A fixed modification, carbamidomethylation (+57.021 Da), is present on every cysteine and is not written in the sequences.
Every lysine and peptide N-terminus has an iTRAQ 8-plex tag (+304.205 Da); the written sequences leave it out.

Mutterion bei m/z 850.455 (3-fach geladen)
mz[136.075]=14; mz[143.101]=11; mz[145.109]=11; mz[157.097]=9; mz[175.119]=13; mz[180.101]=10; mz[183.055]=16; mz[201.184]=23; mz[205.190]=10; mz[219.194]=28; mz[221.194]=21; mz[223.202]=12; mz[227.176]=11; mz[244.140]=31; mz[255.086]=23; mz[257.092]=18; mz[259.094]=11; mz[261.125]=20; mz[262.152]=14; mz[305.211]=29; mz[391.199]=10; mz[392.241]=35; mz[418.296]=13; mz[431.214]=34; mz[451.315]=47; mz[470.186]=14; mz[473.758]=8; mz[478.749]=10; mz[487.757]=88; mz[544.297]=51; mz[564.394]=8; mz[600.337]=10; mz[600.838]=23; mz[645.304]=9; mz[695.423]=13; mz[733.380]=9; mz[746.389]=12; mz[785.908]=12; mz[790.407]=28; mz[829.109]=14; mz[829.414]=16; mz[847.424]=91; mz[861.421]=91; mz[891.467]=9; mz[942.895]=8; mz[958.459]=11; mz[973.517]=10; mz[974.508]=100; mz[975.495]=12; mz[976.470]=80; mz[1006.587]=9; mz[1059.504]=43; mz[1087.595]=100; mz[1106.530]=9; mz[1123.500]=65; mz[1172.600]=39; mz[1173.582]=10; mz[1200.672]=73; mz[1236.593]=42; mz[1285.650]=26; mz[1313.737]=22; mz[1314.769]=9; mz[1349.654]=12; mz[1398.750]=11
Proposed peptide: SPQEDLLLLLM(+15.99)EGGTQLESR
ID confidence: 99%
Close rivals: none found
PTMs: oxidation on M11; Formula: C102[13C]7H185N28[15N]O38S; Monoisotopic mass: 2548.3361 Da; Protein: Uncharacterized protein (PTTT1_LOCUS37313, A0A8J9SBJ8); Residues: 216-235; Measured neutral mass: 2548.343 Da; Residues whose order the peaks leave open: P2-E4, T15-L17
Peak annotations: {"175.119": "y1", "262.152": "y2", "391.199": "y3", "733.380": "y6", "790.407": "y7", "847.424": "y8", "976.470": "y9", "1123.500": "y10", "1236.593": "y11", "1349.654": "y12", "392.241": "b1", "746.389": "b4", "861.421": "b5", "974.508": "b6", "1087.595": "b7", "1200.672": "b8", "1313.737": "b9", "244.140": "y2-H2O", "829.414": "y8-H2O", "958.459": "y9-H2O", "1059.504": "y10-CH4SO", "1398.750": "y13-CH4SO", "600.337": "b3-NH3", "227.176": "internal LL", "261.125": "internal LM(+15.99)", "470.186": "internal PQED", "305.211": "tag ion"}

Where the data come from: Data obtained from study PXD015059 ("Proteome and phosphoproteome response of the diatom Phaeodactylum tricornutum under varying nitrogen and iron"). The biological source of the sample is Phaeodactylum tricornutum. The digestion used trypsin. The peptides were measured on LTQ Orbitrap Velos.